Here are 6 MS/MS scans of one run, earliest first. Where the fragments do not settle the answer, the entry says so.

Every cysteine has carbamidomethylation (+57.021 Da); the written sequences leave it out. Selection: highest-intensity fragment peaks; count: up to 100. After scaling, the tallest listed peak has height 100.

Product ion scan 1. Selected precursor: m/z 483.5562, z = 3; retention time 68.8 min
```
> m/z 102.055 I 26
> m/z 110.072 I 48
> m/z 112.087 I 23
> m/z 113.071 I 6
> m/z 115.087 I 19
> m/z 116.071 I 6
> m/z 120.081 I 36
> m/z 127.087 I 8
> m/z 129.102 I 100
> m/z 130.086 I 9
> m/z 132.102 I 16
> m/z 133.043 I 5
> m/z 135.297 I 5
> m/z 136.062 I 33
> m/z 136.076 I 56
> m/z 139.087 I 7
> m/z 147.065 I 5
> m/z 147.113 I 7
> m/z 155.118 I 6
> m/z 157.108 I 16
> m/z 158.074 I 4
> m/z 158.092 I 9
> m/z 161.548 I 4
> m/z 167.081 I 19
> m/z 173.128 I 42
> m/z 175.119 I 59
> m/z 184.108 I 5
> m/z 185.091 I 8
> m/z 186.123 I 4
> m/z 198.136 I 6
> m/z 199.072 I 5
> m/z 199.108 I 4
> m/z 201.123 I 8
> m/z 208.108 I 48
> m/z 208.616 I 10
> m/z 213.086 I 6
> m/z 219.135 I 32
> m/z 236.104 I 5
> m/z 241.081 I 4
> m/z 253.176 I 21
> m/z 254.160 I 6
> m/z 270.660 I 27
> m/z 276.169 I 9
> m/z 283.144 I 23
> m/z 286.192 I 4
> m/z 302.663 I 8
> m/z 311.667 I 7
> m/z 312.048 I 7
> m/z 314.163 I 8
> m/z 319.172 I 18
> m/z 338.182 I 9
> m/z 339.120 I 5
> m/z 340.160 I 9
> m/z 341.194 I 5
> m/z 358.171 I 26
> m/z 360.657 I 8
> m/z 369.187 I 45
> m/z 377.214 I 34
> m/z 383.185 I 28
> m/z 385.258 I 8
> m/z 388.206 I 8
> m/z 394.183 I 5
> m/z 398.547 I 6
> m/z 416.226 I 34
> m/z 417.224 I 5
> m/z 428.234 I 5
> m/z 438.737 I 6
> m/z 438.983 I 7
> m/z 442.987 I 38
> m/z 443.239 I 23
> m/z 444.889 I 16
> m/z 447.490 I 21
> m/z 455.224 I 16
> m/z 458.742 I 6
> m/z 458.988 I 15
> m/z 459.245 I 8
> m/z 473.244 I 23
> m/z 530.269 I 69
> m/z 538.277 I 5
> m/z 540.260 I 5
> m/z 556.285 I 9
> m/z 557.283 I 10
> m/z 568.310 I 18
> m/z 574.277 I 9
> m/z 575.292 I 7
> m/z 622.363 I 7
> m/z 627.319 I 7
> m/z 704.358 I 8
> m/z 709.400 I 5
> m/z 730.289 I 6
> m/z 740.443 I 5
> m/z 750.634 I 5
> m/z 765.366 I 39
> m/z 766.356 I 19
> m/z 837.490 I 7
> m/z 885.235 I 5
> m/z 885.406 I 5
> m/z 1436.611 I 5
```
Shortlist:
* GGKDPLSS[Phospho]PGGPGSR (0.65)
* GGKDPLS[Phospho]SPGGPGSR (0.30)
The peaks do not settle the modification site.
Fragment assignments, assuming the first:
immonium R-NH3	112.087
b3-H2O²⁺	113.071
y1-H2O	157.108
y1-NH3	158.092
y1	175.119
y4²⁺	208.616
y7²⁺	314.163
y3	319.172
b4-H2O	340.160
b4	358.171
y4	416.226
b5	455.224
y5	473.244
y6	530.269
b6	568.310
y7	627.319

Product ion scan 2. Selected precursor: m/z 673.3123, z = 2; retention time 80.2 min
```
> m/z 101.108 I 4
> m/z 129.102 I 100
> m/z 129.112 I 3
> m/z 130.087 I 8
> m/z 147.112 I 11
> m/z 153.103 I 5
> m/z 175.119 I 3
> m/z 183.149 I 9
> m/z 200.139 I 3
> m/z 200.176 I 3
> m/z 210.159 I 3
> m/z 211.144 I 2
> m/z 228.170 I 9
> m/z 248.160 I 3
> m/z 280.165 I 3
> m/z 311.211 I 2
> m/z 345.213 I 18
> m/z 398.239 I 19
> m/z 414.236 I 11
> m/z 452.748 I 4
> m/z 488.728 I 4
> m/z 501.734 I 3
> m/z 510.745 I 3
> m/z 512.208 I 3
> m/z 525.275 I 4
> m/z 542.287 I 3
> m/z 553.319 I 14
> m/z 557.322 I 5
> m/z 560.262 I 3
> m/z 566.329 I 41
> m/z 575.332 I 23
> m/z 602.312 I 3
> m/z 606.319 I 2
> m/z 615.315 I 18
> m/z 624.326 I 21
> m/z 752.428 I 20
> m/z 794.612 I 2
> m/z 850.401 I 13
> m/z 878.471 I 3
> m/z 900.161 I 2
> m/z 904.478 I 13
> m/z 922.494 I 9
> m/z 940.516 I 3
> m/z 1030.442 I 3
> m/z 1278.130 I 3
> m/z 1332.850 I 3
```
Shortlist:
* KVTS[Phospho]PLQS[Phospho]PTK (0.90)
* KVT[Phospho]SPLQS[Phospho]PTK (0.10)
The peaks do not settle the modification site.
Fragment assignments, assuming the first:
a1	101.108
y1-H2O	129.102
y1-NH3	130.087
y1	147.112
a2	200.176
b2-H2O	210.159
b2-NH3	211.144
b2	228.170
y2	248.160
b3-H2O	311.211
y3	345.213
b4-H3PO4	398.239
y4-H3PO4	414.236
y9-H3PO4²⁺	510.745
y4	512.208
y5-H3PO4	542.287
precursor-H3PO4²⁺	624.326
y7-H3PO4	752.428
y7	850.401

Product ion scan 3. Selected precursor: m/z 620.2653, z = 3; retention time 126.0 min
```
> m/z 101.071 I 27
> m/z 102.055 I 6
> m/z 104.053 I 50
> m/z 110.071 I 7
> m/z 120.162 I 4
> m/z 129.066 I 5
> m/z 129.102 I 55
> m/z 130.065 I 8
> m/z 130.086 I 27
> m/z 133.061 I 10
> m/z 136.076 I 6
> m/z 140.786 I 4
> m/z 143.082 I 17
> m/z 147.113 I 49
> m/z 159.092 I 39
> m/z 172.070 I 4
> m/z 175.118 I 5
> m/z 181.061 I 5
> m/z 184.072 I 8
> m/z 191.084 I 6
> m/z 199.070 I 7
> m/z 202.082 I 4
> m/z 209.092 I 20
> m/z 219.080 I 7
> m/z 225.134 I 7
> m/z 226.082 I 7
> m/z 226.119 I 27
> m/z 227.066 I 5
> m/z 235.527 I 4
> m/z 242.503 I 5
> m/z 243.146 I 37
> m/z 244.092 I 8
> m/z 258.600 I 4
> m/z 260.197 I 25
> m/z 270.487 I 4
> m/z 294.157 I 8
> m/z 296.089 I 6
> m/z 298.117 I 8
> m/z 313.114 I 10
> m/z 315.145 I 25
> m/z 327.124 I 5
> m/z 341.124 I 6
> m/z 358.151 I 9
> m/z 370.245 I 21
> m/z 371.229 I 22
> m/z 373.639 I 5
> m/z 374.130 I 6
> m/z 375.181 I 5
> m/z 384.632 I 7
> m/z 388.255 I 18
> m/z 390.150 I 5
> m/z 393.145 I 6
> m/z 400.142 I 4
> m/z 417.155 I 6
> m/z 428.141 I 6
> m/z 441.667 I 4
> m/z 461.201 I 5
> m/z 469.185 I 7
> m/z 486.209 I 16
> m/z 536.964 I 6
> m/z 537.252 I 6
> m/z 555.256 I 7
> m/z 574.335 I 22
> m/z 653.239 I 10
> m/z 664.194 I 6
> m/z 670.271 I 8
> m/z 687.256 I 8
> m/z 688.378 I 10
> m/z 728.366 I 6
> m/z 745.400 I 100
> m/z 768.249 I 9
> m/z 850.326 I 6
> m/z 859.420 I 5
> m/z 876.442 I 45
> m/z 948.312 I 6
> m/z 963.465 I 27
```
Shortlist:
* NKS[Phospho]NEDQSMGNWQIK (0.99)
Fragment assignments:
immonium Q	101.071
immonium E	102.055
immonium M	104.053
y1-H2O	129.102
y1-NH3	130.086
y1	147.113
immonium W	159.092
internal-GN	172.070
internal-SM-CO	191.084
internal-SM	219.080
b2-H2O	225.134
internal-NE-H2O	226.082
b2-NH3	226.119
b2	243.146
internal-NE	244.092
y2	260.197
internal-WQ	315.145
internal-GNW	358.151
y3-H2O	370.245
y3-NH3	371.229
b6²⁺	384.632
y3	388.255
internal-GNWQ	486.209
b5-H3PO4	555.256
y4	574.335
y5	688.378
y6-NH3	728.366
y6	745.400
b6	768.249
y7-NH3	859.420
y7	876.442
y8	963.465

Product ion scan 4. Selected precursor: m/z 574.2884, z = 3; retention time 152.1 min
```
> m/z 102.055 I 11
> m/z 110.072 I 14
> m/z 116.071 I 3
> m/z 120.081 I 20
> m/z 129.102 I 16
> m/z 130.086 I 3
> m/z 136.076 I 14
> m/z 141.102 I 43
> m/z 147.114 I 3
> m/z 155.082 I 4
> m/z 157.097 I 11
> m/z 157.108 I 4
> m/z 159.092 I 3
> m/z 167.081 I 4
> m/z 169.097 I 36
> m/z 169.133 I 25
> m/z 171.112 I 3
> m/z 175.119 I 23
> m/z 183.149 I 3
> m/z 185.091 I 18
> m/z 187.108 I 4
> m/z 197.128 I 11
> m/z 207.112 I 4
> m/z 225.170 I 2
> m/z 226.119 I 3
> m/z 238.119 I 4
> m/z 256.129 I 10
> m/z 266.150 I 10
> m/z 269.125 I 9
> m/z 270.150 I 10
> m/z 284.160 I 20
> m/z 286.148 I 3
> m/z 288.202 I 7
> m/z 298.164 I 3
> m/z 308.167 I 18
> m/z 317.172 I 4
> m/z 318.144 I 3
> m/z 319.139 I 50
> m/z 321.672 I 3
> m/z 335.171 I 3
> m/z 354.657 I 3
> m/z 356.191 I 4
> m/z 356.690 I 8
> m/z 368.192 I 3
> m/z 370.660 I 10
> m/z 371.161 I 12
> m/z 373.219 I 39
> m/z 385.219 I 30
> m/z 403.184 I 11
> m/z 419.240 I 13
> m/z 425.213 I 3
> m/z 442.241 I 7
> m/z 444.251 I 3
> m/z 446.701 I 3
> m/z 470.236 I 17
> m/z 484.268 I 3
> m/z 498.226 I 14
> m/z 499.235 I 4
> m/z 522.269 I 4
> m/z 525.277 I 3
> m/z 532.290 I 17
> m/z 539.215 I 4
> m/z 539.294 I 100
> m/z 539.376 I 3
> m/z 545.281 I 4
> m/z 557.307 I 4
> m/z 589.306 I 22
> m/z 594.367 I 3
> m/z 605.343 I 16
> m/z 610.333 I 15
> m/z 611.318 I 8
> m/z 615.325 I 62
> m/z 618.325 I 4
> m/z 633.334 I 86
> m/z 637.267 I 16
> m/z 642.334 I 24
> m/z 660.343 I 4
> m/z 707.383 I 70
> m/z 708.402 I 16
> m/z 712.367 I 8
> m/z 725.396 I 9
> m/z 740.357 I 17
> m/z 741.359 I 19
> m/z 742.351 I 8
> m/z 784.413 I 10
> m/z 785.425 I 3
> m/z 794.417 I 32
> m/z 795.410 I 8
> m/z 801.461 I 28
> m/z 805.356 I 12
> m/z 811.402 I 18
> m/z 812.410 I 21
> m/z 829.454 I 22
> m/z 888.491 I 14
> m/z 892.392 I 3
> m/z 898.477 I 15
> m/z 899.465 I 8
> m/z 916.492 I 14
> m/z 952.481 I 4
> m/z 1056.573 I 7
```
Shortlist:
* RIDFTPVSPAPS[Phospho]PTR (0.99)
Fragment assignments:
immonium F	120.081
internal-PA-CO	141.102
internal-SP-CO	157.097
y1-H2O	157.108
internal-SP-H2O	167.081
internal-PA	169.097
internal-PV-CO	169.133
y1	175.119
internal-SP	185.091
internal-VS	187.108
internal-PV	197.128
internal-SPA-H2O	238.119
internal-SPA	256.129
internal-PAP	266.150
y5-H3PO4²⁺	270.150
internal-PVS	284.160
b5-H2O²⁺	308.167
b5²⁺	317.172
y5²⁺	319.139
y6²⁺	354.657
y3-NH3	356.191
b6-H2O²⁺	356.690
b3-NH3	368.192
y3	373.219
b3	385.219
y7²⁺	403.184
y4-H3PO4	442.241
y8²⁺	446.701
b4	532.290
y5-H3PO4	539.294
a5	605.343
y6-H3PO4	610.333
b5-H2O	615.325
b5	633.334
y5	637.267
y7-H3PO4	707.383
y8-H3PO4	794.417
a7	801.461
y7	805.356
b7	829.454
a8	888.491
y8	892.392
b8-H2O	898.477
b8-NH3	899.465
b8	916.492

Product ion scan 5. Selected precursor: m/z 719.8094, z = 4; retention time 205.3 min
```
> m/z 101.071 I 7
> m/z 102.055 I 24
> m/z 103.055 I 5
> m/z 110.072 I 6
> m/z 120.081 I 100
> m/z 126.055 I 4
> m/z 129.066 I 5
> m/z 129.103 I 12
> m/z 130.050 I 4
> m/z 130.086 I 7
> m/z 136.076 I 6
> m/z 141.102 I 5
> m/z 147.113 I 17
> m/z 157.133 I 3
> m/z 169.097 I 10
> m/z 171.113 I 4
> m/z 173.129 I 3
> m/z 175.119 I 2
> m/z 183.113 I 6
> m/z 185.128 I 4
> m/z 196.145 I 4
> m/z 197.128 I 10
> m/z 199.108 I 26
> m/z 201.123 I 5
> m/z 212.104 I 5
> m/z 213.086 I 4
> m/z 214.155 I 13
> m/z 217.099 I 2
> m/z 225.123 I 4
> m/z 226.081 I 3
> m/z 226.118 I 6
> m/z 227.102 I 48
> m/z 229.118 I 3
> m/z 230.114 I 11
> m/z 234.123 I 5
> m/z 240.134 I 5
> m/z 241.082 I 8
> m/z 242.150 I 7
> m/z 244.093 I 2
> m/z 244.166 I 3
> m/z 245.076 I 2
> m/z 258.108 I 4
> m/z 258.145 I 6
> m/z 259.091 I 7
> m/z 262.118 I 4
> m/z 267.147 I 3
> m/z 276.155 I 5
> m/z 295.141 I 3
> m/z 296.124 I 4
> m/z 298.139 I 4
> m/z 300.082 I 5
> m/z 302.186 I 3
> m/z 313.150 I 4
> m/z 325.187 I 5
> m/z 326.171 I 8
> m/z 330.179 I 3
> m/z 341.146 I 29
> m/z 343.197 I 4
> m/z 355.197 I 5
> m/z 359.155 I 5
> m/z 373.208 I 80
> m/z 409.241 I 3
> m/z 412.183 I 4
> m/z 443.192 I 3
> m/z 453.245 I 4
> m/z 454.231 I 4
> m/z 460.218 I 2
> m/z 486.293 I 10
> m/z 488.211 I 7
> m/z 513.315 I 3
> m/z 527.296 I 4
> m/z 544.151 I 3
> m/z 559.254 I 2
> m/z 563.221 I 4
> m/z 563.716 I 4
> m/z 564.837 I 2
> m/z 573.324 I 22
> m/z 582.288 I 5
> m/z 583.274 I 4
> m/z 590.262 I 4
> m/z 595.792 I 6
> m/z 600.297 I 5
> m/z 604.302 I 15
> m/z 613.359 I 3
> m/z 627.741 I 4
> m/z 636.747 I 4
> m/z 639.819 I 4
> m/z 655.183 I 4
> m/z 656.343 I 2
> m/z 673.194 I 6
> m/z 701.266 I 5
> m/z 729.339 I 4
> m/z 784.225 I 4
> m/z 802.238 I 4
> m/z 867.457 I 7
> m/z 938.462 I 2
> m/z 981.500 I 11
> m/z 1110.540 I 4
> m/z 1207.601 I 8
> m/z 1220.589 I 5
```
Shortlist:
* QITQEEDDS[Phospho]DEEVAPENFFSLPEK (0.99)
Fragment assignments:
a1	101.071
immonium E	102.055
immonium F	120.081
y1-H2O	129.103
y1-NH3	130.086
internal-AP-CO	141.102
y1	147.113
internal-AP	169.097
internal-VA	171.113
internal-SL-CO	173.129
internal-SL-H2O	183.113
internal-PE-CO	199.108
internal-SL	201.123
internal-TQ-H2O	212.104
a2	214.155
b2-NH3	225.123
internal-EN-H2O	226.081
internal-PE	227.102
internal-EV	229.118
internal-TQ	230.114
internal-NF-CO	234.123
internal-EE-H2O	241.082
b2	242.150
internal-EN	244.093
internal-ED	245.076
internal-QE	258.108
y2-H2O	258.145
internal-EE	259.091
internal-NF	262.118
internal-FF-CO	267.147
y2	276.155
internal-FF	295.141
internal-APE	298.139
b3-H2O	325.187
b3-NH3	326.171
internal-PEN	341.146
b3	343.197
y3-H2O	355.197
internal-TQE	359.155
y3	373.208
internal-APEN	412.183
b4-H2O	453.245
b4-NH3	454.231
y4	486.293
internal-PENF	488.211
y5	573.324
b5-H2O	582.288
b5-NH3	583.274
y10-NH3²⁺	595.792
b5	600.297
y10²⁺	604.302
y11²⁺	639.819
b6	729.339
y7	867.457
y8	981.500
y9	1110.540
y10	1207.601

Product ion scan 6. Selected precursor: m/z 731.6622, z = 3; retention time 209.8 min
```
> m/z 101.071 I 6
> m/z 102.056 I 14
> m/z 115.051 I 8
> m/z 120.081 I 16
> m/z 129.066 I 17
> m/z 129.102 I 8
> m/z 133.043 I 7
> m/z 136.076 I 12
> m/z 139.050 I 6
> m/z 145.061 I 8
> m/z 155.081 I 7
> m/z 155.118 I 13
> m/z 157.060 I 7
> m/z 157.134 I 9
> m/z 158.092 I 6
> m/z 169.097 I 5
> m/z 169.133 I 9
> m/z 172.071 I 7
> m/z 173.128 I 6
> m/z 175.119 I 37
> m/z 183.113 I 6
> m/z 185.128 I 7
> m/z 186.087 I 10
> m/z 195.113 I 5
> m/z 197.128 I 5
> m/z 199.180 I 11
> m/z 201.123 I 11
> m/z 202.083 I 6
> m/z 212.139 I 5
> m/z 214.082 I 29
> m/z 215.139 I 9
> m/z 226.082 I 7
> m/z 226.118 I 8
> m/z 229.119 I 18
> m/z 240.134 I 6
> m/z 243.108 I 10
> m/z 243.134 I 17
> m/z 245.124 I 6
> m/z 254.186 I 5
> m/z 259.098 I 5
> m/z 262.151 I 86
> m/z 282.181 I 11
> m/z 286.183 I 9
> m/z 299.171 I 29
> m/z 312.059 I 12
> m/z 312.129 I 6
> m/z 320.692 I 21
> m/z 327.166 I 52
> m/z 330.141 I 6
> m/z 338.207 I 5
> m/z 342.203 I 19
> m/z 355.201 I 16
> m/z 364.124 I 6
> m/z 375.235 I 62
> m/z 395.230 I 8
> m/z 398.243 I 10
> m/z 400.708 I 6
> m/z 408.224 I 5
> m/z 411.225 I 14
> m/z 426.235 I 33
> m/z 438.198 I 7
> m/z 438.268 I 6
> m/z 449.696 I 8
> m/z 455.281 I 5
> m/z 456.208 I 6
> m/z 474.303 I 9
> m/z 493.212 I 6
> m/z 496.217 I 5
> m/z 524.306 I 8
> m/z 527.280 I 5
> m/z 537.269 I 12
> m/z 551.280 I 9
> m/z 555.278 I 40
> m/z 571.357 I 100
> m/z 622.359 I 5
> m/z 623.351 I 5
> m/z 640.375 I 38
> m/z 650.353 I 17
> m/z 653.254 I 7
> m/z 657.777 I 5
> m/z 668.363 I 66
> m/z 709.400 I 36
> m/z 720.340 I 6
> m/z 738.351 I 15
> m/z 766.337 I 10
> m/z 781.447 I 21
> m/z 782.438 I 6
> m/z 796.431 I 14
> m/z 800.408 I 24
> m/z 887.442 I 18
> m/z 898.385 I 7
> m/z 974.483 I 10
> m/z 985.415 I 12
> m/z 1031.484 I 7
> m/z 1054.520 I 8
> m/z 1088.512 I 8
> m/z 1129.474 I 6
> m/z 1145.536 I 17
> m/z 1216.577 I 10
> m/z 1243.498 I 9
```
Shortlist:
* SGS[Phospho]IVELIAGGGSSCS[Phospho]PVLSR (0.85)
* S[Phospho]GSIVELIAGGGSSCS[Phospho]PVLSR (0.15)
The peaks do not settle the modification site.
Fragment assignments, assuming the first:
internal-AG-CO	101.071
immonium E	102.056
internal-GG	115.051
internal-AG	129.066
immonium C(cam)	133.043
b2	145.061
internal-IA-CO	157.134
y1-NH3	158.092
internal-PV-CO	169.133
internal-GGG	172.071
internal-LS-CO	173.128
y1	175.119
internal-LS-H2O	183.113
internal-IA	185.128
internal-AGG	186.087
internal-PV	197.128
internal-LS	201.123
internal-GGS	202.083
b3-H3PO4	214.082
internal-EL-CO	215.139
internal-VE	229.119
internal-AGGG	243.108
internal-EL	243.134
y2-NH3	245.124
y2	262.151
y5²⁺	286.183
internal-IAGG	299.171
b3	312.059
y6-H3PO4²⁺	320.692
b4-H3PO4	327.166
internal-IVE	342.203
internal-S[Phospho]PV	364.124
y3	375.235
y7-H3PO4²⁺	400.708
b5-H3PO4	426.235
y7²⁺	449.696
y4	474.303
y8²⁺	493.212
b6-H3PO4	555.278
y5	571.357
y6-H3PO4	640.375
b6	653.254
y13²⁺	657.777
b7-H3PO4	668.363
y6-H2O	720.340
y6	738.351
b7	766.337
b8-H3PO4	781.447
y7-H3PO4	800.408
y8-H3PO4	887.442
y7	898.385
y8	985.415
y10-H3PO4	1031.484
y11-H3PO4	1088.512
y10	1129.474
y12-H3PO4	1145.536
y13-H3PO4	1216.577

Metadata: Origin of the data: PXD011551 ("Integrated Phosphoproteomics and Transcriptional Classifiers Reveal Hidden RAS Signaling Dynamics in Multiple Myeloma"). The sample material stems from Homo sapiens. Cells lysed in guanidine HCl, trypsin digested, desalted on C18, phosphopeptides enriched by Fe3+-IMAC; nanoLC 3.5 h gradient on C18, Q Exactive Plus, data-dependent HCD, label-free. Peptides were generated by digestion with trypsin. Note that the data were acquired on Q Exactive Plus with HCD fragmentation.